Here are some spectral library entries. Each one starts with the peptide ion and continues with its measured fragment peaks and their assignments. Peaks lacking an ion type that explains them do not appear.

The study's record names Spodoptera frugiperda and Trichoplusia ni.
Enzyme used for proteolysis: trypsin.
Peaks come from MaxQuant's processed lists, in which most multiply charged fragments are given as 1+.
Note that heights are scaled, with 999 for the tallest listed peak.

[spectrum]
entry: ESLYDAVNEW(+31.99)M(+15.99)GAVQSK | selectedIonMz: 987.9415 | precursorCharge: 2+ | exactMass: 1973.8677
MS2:
(136.076,999) [Y immonium],
(312.155,656) [b3-18],
(199.072,530) [b2-18],
(1133.522,517) [y10-64],
(1197.521,496) [y10],
(234.145,488) [y2],
(345.175,415) [y3-17],
(461.270,410) [y4],
(362.204,406) [y3],
(279.098,332) [int. YD],
(217.082,327) [b2],
(350.135,324) [int. YDA],
(589.332,303) [y6],
(344.194,298) [y3-18],
(392.182,284) [int. LYD],
(590.249,236) [b5-18],
(330.167,209) [b3],
(1232.592,207) [y11-64],
(147.113,190) [y1],
(1296.592,184) [y11],
(1418.655,180) [y13-64],
(129.103,179) [y1-18],
(228.134,169) [int. VQ],
(661.286,153) [b6-18],
(1083.476,150) [y9],
(201.124,147) [int. SL],
(954.433,146) [y8],
(475.220,141) [b4-18],
(1019.479,131) [y9-64],
(130.087,120) [y1-17],
(1482.654,119) [y13],
(672.369,117) [y7-64],
(1065.477,113) [y9-18]
P(correct): 0.90